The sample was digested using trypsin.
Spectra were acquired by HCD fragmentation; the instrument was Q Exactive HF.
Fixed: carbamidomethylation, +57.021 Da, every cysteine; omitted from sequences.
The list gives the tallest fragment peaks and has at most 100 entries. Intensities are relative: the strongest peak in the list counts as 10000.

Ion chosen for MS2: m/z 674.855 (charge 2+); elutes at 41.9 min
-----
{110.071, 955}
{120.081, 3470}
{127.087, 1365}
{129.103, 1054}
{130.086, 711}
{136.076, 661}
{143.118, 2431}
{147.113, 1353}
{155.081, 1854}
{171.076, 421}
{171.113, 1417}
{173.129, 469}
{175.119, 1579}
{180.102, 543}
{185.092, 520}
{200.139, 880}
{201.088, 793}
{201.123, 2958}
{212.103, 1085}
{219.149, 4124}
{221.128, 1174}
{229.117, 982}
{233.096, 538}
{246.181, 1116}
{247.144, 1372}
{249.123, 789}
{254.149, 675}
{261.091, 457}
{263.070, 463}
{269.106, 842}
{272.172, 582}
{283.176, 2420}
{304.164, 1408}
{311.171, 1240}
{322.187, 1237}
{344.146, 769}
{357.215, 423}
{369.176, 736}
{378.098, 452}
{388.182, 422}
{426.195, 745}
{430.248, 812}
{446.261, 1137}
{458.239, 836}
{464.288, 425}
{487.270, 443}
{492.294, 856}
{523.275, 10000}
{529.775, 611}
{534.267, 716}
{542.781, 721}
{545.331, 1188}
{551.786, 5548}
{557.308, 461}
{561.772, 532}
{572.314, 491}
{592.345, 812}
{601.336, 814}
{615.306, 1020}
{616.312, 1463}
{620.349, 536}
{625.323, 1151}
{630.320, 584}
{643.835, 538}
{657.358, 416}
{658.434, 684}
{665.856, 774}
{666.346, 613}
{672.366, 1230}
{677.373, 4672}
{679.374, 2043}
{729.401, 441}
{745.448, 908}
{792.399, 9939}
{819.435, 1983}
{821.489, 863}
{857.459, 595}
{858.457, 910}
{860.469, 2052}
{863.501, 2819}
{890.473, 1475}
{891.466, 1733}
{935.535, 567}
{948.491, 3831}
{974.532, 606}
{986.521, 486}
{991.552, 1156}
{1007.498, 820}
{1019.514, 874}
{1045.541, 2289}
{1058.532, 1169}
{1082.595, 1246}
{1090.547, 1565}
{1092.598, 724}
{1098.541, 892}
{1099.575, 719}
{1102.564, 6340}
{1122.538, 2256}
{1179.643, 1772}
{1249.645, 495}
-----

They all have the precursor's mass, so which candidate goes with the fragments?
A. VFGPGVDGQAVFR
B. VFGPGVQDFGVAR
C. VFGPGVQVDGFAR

Answer: A
b and y ions matched: 17 for A, 14 for B and 14 for C.

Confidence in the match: 99%
Peak identities: 120.081 imm F; 127.087 internal GP-CO; 155.081 internal GP; 175.119 y(1); 212.103 internal GPG; 219.149 a(2); 247.144 b(2); 254.149 internal PGV; 304.164 b(3); 311.171 internal GPGV; 322.187 y(2); 369.176 internal PGVD; 426.195 internal PGVDG; 430.248 a(5); 458.239 b(5); 492.294 y(4); 523.275 y(10) 2+; 542.781 y(11)-H2O 2+; 551.786 y(11) 2+; 557.308 b(6); 616.312 y(12)-H2O 2+; 620.349 y(5); 625.323 y(12) 2+; 666.346 precursor-NH3 2+; 677.373 y(6); 792.399 y(7); 891.466 y(8); 948.491 y(9); 1045.541 y(10); 1102.564 y(11)
Likely interfering peptide: AVSTQALSGAGFLK (2+, m/z 675.38): 147.113 y(1); 171.113 b(2); 464.288 y(4); 592.345 y(6); 679.374 y(7); 863.501 y(9); 991.552 y(10); 1090.547 b(12); 1092.598 y(11); 1179.643 y(12)